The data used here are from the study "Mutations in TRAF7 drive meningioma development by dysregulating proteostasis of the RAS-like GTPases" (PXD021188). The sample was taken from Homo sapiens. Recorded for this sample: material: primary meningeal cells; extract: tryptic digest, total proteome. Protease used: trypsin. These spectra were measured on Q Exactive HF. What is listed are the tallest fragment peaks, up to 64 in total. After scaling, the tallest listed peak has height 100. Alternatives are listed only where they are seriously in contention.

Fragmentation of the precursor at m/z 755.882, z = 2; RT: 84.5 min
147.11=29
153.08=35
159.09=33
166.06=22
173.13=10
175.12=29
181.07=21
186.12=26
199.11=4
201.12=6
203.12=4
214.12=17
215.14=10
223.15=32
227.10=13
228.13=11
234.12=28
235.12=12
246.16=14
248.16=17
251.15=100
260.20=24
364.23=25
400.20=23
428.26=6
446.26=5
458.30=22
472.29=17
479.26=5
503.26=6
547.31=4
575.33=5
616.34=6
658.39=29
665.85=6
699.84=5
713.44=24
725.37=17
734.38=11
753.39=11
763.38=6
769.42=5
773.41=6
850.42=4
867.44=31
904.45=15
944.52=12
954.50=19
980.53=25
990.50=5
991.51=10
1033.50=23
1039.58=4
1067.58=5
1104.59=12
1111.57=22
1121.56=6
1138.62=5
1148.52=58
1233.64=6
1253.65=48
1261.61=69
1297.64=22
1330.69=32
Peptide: NVWMINHLQEAR
ID confidence: very strong, 99%
Elemental formula: C66H103N21O18S | Intensity explained: 23% | Cleavages seen: 9 of 11 | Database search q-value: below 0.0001 | Source protein: Palmitoyltransferase ZDHHC17 (ZDHHC17, Q8IUH5) | Residues: 270-281 | Protein's organism: Homo sapiens | Order not shown by the fragments: N1-V2, Q9-E10
Peaks accounted for:
147.11=29 ?
153.08=35 ?
159.09=33 imm W
166.06=22 ?
173.13=10 ?
175.12=29 y1
181.07=21 ?
186.12=26 a2
199.11=4 ?
201.12=6 ?
203.12=4 ?
214.12=17 b2
215.14=10 ?
223.15=32 ?
227.10=13 ?
228.13=11 ?
234.12=28 ?
235.12=12 ?
246.16=14 y2
248.16=17 ?
251.15=100 ?
260.20=24 ?
364.23=25 ?
400.20=23 b3
428.26=6 ?
446.26=5 ?
458.30=22 ?
472.29=17 ?
479.26=5 ?
503.26=6 y4
547.31=4 ?
575.33=5 ?
616.34=6 y5
658.39=29 ?
665.85=6 ?
699.84=5 ?
713.44=24 ?
725.37=17 ?
734.38=11 ?
753.39=11 y6
763.38=6 ?
769.42=5 ?
773.41=6 ?
850.42=4 y7-NH3
867.44=31 y7
904.45=15 ?
944.52=12 ?
954.50=19 ?
980.53=25 y8
990.50=5 b8-H2O
991.51=10 ?
1033.50=23 ?
1039.58=4 ?
1067.58=5 ?
1104.59=12 ?
1111.57=22 y9
1121.56=6 ?
1138.62=5 ?
1148.52=58 ?
1233.64=6 ?
1253.65=48 ?
1261.61=69 ?
1297.64=22 y10
1330.69=32 ?